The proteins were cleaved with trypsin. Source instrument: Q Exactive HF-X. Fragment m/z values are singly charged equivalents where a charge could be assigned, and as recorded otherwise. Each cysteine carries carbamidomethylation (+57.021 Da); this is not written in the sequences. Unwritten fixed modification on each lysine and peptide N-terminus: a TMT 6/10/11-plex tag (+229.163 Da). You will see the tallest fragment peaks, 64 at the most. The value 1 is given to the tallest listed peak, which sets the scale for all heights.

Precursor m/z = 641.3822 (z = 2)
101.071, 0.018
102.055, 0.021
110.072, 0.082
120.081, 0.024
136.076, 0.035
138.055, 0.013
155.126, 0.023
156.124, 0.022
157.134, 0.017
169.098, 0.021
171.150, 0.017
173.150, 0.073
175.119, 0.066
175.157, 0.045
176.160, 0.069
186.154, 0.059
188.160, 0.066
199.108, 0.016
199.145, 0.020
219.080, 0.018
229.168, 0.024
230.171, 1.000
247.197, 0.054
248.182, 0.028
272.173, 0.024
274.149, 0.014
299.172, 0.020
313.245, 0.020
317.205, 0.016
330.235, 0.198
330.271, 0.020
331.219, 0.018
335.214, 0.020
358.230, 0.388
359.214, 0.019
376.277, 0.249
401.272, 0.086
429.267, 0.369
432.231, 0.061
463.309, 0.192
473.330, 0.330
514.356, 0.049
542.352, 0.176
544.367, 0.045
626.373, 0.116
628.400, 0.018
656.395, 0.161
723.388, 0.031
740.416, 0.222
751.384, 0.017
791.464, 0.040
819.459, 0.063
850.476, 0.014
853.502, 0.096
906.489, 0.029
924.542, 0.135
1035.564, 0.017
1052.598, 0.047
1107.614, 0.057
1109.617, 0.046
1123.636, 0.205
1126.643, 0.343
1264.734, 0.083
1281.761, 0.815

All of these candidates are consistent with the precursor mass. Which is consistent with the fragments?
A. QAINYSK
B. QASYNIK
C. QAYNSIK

QAINYSK, option A. Matched fragment ions of the b and y series: 12 for A, 6 for B and 6 for C.

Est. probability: 0.99
Explained peaks: [(101.071, "immonium Q"), (136.076, "immonium Y"), (230.171, "whole tag"), (299.172, "internal-AIN"), (330.235, "a1"), (358.230, "b1"), (376.277, "y1"), (401.272, "a2"), (429.267, "b2"), (463.309, "y2"), (514.356, "a3"), (542.352, "b3"), (626.373, "y3"), (628.400, "a4"), (656.395, "b4"), (723.388, "y4-17"), (740.416, "y4"), (791.464, "a5"), (819.459, "b5"), (853.502, "y5"), (906.489, "b6"), (924.542, "y6"), (1281.761, "precursor")]